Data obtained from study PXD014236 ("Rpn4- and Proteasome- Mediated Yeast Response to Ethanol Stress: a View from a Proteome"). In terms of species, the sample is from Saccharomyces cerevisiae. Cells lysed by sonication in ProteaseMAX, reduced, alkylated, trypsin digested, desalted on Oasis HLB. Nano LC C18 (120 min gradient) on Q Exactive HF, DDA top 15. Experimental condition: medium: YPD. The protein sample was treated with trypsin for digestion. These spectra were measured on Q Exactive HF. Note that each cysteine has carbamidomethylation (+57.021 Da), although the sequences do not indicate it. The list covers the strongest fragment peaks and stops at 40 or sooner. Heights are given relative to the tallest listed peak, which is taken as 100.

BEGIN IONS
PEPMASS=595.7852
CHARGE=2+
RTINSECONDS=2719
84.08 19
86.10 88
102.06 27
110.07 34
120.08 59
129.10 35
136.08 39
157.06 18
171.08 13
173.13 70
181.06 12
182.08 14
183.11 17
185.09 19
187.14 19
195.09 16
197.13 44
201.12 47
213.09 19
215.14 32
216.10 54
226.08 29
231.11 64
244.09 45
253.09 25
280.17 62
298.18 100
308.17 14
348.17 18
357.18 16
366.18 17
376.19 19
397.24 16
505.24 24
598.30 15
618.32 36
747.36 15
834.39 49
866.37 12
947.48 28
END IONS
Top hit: NELSELESNR (0.99)
Modifications: none
Elemental formula: C47H79N15O21
Monoisotopic mass: 1189.5575 Da
Share of listed intensity explained: 33%
Protein match: Cu(2+) suppressing and bleomycin sensitive protein 1 (CUB1, Q08977)
Protein positions: 286-295
Species: Saccharomyces cerevisiae
Annotation:
86.10  L/I immonium
102.06  E immonium
216.10  a2
226.08  b2-H2O
244.09  b2
357.18  b3
376.19  y3
505.24  y4
618.32  y5
747.36  y6
834.39  y7
947.48  y8